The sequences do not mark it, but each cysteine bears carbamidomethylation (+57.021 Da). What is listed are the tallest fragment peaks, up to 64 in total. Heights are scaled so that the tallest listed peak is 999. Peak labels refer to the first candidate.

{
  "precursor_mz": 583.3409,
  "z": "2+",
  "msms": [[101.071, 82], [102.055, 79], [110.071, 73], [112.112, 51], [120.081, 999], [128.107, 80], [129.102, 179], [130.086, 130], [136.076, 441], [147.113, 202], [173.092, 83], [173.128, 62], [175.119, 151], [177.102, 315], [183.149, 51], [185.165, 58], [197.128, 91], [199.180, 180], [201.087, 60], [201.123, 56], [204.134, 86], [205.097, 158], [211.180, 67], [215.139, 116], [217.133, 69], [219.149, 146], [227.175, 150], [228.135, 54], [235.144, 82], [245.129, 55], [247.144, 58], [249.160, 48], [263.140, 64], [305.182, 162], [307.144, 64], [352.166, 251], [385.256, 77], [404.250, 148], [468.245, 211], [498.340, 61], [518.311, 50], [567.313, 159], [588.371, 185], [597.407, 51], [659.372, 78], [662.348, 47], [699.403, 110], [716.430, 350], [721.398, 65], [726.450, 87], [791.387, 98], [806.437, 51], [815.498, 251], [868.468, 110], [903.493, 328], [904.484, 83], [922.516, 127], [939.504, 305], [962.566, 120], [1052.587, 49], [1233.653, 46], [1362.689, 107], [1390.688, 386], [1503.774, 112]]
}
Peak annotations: 175.119 y1 | 721.398 y6 | 868.468 y7 | 939.504 y8 | 1052.587 y9 | 227.175 b2 | 199.180 a2 | 120.081 imm. F | 136.076 imm. Y
Proposed peptide: ILAFNYLGVR
P(correct): 99%
Modified residues: none
Theoretical neutral mass: 1164.6655 Da
Cleavages seen: 5 of 9
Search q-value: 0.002

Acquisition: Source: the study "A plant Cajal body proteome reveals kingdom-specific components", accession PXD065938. Organism(s): Nicotiana benthamiana. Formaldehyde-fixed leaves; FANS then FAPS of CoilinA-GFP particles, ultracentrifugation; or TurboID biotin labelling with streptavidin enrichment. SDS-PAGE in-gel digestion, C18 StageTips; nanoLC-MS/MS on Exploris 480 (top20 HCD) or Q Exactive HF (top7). Sample conditions: material: leaf nuclear fractions and isolated Cajal bodies; extract: fluorescence-activated sorted nuclei and particles, crosslink reversed; method: label-free, Orbitrap Exploris 480, top20 HCD; pooled peak list. Proteins were proteolysed with trypsin. Processing: isotope clusters collapsed and converted to charge 1; other peaks left as measured.